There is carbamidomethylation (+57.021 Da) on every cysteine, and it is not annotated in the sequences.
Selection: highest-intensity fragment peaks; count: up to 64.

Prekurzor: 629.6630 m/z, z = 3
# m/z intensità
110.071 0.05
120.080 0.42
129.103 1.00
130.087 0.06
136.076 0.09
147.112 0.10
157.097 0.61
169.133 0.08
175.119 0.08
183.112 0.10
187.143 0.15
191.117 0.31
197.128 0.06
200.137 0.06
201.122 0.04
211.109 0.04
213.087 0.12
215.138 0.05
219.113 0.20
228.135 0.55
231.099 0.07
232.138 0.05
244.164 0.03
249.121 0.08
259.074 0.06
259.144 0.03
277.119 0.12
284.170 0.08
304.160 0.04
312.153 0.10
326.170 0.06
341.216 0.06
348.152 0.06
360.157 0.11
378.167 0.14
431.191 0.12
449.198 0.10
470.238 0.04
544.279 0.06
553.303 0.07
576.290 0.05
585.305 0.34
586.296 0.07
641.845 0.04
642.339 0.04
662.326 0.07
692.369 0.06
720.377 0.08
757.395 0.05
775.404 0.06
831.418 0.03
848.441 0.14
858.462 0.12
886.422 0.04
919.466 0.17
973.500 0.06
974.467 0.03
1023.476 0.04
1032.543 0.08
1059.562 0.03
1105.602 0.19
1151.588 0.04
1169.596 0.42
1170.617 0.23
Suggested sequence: GVAFETIPVDLM(ox)KGEHK
Posterior probability: 99%
PTMs: oxidation on M12; Elemental formula: C84H135N21O26S; Precursor error: +3.4 ppm; Share of listed intensity explained: 72%; Cleavages seen: 9 of 16; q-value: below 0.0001; Neutral mass: 1885.967 Da; Order not shown by the fragments: G1-V2, F4-E5, P8-D10, L11-K13, G14-E15
Fragment annotation: Imm-H = 110.071; Imm-F = 120.080; a2 = 129.103; y1-NH3 = 130.087; y1 = 147.112; b2 = 157.097; int PV-CO = 169.133; int TI-CO = 187.143; int AF-CO = 191.117; int PV = 197.128; a3 = 200.137; int ET-H2O = 213.087; int TI = 215.138; int AF = 219.113; b3 = 228.135; int ET = 231.099; int FE-CO = 249.121; int FE = 277.119; y2 = 284.170; int PVD = 312.153; int FET-H2O = 360.157; int FET = 378.167; y4 = 470.238; y10-CH4SO++ = 553.303; y10-H2O++ = 576.290; y10++ = 585.305; y11++ = 641.845; y12++ = 692.369; y7 = 858.462; y10-CH4SO = 1105.602; y10-H2O = 1151.588; y10 = 1169.596

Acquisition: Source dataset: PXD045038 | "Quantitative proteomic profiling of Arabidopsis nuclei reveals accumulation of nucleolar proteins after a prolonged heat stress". organism=Arabidopsis thaliana. Conditions of this sample: strain: Col-0; material: seedling nuclei; time: 15-day-old seedlings; medium: MS medium with 1% sucrose; extract: nuclear protein extract. The digestion used trypsin. Analysis was carried out on Q Exactive Plus.